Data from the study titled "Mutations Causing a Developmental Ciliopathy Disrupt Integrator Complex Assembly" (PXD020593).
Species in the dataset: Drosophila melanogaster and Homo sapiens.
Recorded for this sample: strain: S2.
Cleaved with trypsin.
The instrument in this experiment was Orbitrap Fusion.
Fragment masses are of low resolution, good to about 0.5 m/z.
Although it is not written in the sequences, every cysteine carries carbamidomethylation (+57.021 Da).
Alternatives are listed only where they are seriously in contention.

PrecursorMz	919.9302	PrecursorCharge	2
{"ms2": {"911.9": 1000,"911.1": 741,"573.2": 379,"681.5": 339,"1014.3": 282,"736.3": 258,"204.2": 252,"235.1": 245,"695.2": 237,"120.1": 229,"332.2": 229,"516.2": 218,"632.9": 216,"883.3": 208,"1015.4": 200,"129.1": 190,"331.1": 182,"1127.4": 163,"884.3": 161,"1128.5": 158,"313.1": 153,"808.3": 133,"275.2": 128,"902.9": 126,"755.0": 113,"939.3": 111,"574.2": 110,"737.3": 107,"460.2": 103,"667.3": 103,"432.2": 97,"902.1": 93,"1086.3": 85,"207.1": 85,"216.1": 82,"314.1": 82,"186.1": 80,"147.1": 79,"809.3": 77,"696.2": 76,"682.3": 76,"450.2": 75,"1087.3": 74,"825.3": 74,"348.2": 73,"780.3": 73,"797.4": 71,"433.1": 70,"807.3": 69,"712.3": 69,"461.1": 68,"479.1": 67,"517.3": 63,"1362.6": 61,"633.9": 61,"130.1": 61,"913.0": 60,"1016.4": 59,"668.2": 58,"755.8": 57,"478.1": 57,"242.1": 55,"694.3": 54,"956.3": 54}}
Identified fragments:
| m/z | ion |
|---|---|
| 147.1 | y1 +K |
| 204.2 | y2 +G |
| 275.2 | y3 +A |
| 332.2 | y4 +G |
| 516.2 | y6 +PS |
| 573.2 | y7 +G |
| 736.3 | y8 +Y |
| 883.3 | y9 +F |
| 1014.3 | y10 +M |
| 1127.4 | y11 +L |
| 632.9 | y12²⁺ +H |
| 681.5 | y13²⁺ +P |
| 755.0 | y14²⁺ +F |
| 216.1 | b2 +QS |
| 331.1 | b3 +D |
| 478.1 | b4 +F |
| 712.3 | b6 +PH |
| 825.3 | b7 +L |
| 956.3 | b8 +M |
| 129.1 | y1-H2O |
| 186.1 | y2-H2O |
| 313.1 | b3-H2O |
| 460.2 | b4-H2O |
| 694.3 | b6-H2O |
| 695.2 | b6-NH3 |
| 807.3 | b7-H2O |
| 808.3 | b7-NH3 |
| 939.3 | b8-NH3 |
| 1086.3 | b9-NH3 |
| 450.2 | a4 |
| 797.4 | a7 |
| 911.1 | p-H2O²⁺ |
| 911.9 | p-NH3²⁺ |
| 120.1 | F immonium |
| 517.3 | y6 M+1 |
| 574.2 | y7 M+1 |
| 696.2 | b6-NH3 M+1 |
| 737.3 | y8 M+1 |
| 809.3 | b7-NH3 M+1 |
| 1015.4 | y10 M+1 |
Rank 1: QSDFPHLMFYGPSGAGK, 99%
Formula: C84H119N21O24S
Calculated monoisotopic mass: 1837.8458 Da
Share of listed intensity explained: 78%
Bond coverage: 14 of 16
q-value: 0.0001
From protein: Replication factor C subunit 3 (RfC38, Q7KLW6)
Residues: 71-87
Precursor neutral mass: 1837.846 Da
Residues the ladder does not order: Q1-S2, P12-S13